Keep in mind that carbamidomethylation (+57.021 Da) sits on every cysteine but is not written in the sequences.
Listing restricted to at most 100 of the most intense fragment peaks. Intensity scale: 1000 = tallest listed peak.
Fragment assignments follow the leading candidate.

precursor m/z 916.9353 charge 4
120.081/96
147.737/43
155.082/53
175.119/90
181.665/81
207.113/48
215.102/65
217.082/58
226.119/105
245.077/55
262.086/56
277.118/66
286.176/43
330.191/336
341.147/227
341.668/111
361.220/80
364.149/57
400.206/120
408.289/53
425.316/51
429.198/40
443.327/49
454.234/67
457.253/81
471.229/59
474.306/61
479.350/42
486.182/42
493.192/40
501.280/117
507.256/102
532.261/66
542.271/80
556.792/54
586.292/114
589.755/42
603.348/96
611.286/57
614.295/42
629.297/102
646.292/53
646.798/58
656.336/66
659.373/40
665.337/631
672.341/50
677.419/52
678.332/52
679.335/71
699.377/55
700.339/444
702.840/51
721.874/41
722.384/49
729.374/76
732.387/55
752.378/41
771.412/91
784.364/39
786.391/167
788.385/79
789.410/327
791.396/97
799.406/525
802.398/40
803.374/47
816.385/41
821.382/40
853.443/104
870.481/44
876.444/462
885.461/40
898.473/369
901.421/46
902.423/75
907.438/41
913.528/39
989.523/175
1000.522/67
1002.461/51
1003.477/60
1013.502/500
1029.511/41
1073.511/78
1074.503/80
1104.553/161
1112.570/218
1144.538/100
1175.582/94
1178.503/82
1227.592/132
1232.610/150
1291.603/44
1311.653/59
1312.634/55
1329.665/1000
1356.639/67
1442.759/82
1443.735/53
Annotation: y1 (175.119); y3 (361.220); y4 (474.306); y5 (603.348); y6 (732.387); y7 (789.410); y8 (876.444); y9 (989.523); y10 (1104.553); y11 (1175.582); y12 (1232.610); y13 (1329.665); y13²⁺ (665.337); y14 (1442.759); y14²⁺ (721.874); y15²⁺ (786.391); y19²⁺ (1003.477); b4 (471.229); b5 (542.271); b6 (629.297); b7 (700.339); b8 (799.406); b8²⁺ (400.206); b9 (898.473); b10 (1013.502); b10²⁺ (507.256); b11 (1112.570); b11²⁺ (556.792); b12 (1227.592); b12²⁺ (614.295); b13 (1356.639); y7-H2O (771.412); y13-H2O (1311.653); y13-NH3 (1312.634); y13-H2O²⁺ (656.336); b6-H2O (611.286); b7-H2O²⁺ (341.668); b16-H2O²⁺ (821.382); a7 (672.341); a9 (870.481); internal-PG (155.082); internal-VD (215.102); internal-ES (217.082); internal-PGA (226.119); internal-DE (245.077); internal-FE (277.118); internal-PGAD (341.147); internal-ESF (364.149); internal-VDVD (429.198); internal-ESFE (493.192); F immonium (120.081)
Sequence: RNEAASAVVDVDESESAESFELPGADLSGEELSVR (prob. 99%)
Theoretical neutral mass: 3663.7024 Da
Mass error: +2.6 ppm
Intensity explained: 71%
Protein: dUTPase (Rv2699c, I6YA17)
Protein positions: 28-62
Species: Mycobacterium tuberculosis
Precursor neutral mass: 3663.712 Da
Order taken from the database: R1-A4, S14-S16, A17-F20, S33-V34
Likely also present: NMITGAAQM(ox)DGAILVVAATDGPMPQTR/3 at m/z 915.79, with y4 (501.280); y6 (729.374); y8 (901.421); y9 (1002.461); y10 (1073.511); y11 (1144.538)

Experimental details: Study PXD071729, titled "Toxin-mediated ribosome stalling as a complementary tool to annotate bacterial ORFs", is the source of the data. The sample derives from Mycobacterium tuberculosis H37Rv. enzyme=trypsin. MS/MS acquired on Orbitrap Eclipse.